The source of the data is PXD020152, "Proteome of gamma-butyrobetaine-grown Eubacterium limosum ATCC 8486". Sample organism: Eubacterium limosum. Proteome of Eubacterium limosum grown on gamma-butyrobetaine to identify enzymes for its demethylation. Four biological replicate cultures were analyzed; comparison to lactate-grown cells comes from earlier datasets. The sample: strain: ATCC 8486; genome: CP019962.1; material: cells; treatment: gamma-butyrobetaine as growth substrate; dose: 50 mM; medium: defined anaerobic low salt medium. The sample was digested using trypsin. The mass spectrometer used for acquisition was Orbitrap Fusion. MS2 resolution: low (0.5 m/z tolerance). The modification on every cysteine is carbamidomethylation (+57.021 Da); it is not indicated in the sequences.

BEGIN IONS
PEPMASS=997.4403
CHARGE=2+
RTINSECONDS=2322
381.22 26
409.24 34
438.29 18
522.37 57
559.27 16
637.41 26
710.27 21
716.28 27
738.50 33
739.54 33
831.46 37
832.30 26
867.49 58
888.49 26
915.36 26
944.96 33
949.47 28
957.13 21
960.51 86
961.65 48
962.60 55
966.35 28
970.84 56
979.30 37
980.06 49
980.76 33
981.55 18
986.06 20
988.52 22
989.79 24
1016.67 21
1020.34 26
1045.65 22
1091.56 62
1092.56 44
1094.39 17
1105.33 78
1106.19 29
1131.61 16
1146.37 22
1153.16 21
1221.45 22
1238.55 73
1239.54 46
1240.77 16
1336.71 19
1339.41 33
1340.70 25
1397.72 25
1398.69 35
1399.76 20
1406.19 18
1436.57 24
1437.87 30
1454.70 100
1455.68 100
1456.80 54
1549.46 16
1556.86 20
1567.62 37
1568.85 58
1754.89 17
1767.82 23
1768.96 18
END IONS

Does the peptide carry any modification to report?
The answer is no.

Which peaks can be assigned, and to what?
b4-H2O 409.24, y4 438.29, b5-H2O 522.37, b6-H2O 637.41, y6 716.28, b7-H2O 738.50, y7 831.46, y8 960.51, y8 iso1 961.65, parent-H2O++ 988.52, b9-H2O 1016.67, y9 1091.56, y9 iso1 1092.56, y10 1238.55, y10 iso1 1239.54, y12-H2O 1436.57, y12 1454.70, y12 iso1 1455.68, b13 1556.86, y13 1567.62, y15 1767.82, y15 iso1 1768.96

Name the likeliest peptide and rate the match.
EPSIIDTFMEDYDFSGK
Est. probability: 99%
Competing matches: none found

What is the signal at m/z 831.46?
You are looking at y7 at m/z 831.46, which corresponds to the last 7 residues (DYDFSGK), charge 1+.

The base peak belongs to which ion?
mz=1454.70; ion=y12; description=the last 12 residues (DTFMEDYDFSGK), charge 1+

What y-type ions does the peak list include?
y4, y6, y7, y8, y9, y10, y12, y13 and y15.

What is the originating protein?
Flavodoxin (B2M23_01710, A0AAC9QRJ4), residues 90 to 106.